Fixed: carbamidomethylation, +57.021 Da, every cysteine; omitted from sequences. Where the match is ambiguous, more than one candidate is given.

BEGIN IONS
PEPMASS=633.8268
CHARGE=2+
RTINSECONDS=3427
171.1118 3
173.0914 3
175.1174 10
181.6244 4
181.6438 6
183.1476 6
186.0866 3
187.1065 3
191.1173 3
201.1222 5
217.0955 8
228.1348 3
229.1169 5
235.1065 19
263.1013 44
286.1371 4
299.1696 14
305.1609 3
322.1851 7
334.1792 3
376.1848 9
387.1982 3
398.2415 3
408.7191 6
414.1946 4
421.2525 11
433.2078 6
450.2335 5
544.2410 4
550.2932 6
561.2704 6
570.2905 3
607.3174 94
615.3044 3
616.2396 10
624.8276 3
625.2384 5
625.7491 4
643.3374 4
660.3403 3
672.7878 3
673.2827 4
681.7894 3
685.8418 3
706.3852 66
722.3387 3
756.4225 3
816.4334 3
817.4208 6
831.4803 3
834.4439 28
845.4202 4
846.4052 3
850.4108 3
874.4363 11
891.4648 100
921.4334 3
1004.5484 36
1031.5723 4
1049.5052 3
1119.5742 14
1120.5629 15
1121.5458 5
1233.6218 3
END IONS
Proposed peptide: FDLGQVGEVFR - 99%
Monoisotopic mass: 1265.6404 Da | Error: -1.1 ppm | Matched intensity: 80% | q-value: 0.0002 | Protein: Phospholipid-transporting ATPase accessory subunit LEM3 (LEM3, P42838) | Position in protein: 4-14 | Specificity: one end was not made by the enzyme
Fragment annotation:
m/z 171.1118: int LG
m/z 175.1174: y1
m/z 186.0866: int GQ
m/z 201.1222: int DL-CO
m/z 228.1348: int QV
m/z 229.1169: int DL
m/z 235.1065: a2
m/z 263.1013: b2
m/z 286.1371: int DLG
m/z 299.1696: int LGQ
m/z 305.1609: y2-NH3
m/z 322.1851: y2
m/z 376.1848: b3
m/z 398.2415: int LGQV
m/z 408.7191: y7-H2O 2+
m/z 414.1946: int DLGQ
m/z 421.2525: y3
m/z 433.2078: b4
m/z 544.2410: b5-NH3
m/z 550.2932: y4
m/z 561.2704: b5
m/z 607.3174: y5
m/z 624.8276: precursor-H2O 2+
m/z 660.3403: b6
m/z 706.3852: y6
m/z 816.4334: y7-H2O
m/z 817.4208: y7-NH3
m/z 834.4439: y7
m/z 846.4052: b8
m/z 874.4363: y8-NH3
m/z 891.4648: y8
m/z 1004.5484: y9
m/z 1119.5742: y10

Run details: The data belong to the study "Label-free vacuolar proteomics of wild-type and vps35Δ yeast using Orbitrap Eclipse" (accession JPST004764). The specimen is from Saccharomyces cerevisiae. Experimental condition: strain: BY4741; material: isolated vacuoles; genotype: vps35 deletion; time: stationary phase. Enzymatic digestion was performed using trypsin. The instrument was Orbitrap Eclipse, and the fragmentation method was HCD.